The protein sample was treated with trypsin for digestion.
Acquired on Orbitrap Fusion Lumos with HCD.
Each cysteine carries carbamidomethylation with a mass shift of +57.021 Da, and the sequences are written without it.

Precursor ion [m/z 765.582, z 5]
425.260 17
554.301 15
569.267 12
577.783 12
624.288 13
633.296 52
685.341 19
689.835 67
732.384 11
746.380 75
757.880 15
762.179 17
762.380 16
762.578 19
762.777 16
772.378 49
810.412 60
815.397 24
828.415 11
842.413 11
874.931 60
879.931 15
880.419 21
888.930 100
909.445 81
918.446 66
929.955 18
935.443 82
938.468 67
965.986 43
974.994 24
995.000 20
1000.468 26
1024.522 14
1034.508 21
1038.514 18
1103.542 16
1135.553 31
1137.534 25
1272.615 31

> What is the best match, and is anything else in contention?
SNIDRLEGDHQLLQESLVFDNKHTVYSMEHIR
Match confidence: very strong, 99%

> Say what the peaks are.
[(425.260, "y3"), (554.301, "y4"), (569.267, "b10++"), (624.288, "b11-H2O++"), (633.296, "b11++"), (685.341, "y5"), (689.835, "b12++"), (732.384, "b19+++"), (746.380, "b13++"), (757.880, "y12++"), (762.179, "parent-NH3^5"), (762.380, "parent-NH3^5 isotope"), (762.578, "parent-NH3^5 2nd isotope"), (762.777, "parent-NH3^5 3rd isotope"), (772.378, "y6"), (810.412, "b14++"), (815.397, "y13++"), (828.415, "b7"), (874.931, "b15++"), (879.931, "y14-H2O++"), (880.419, "y14-NH3++"), (888.930, "y14++"), (909.445, "b16-H2O++"), (918.446, "b16++"), (929.955, "y15-NH3++"), (935.443, "y7"), (938.468, "y15++"), (965.986, "b17-H2O++"), (974.994, "b17++"), (995.000, "y16++"), (1000.468, "b9"), (1024.522, "b18++"), (1034.508, "y8"), (1038.514, "y17++"), (1135.553, "y9"), (1137.534, "b10"), (1272.615, "y10")]

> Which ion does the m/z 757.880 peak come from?
m/z 757.880 is y12++: the last 12 residues (NKHTVYSMEHIR), charge 2+.

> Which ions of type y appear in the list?
y3, y4, y5, y6, y7, y8, y9, y10, y12, y13, y14, y15, y16 and y17.

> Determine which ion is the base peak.
You are looking at y14++ at m/z 888.930, which corresponds to the last 14 residues (FDNKHTVYSMEHIR), charge 2+.

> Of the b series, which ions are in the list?
b7, b9, b10, b11, b12, b13, b14, b15, b16, b17, b18 and b19.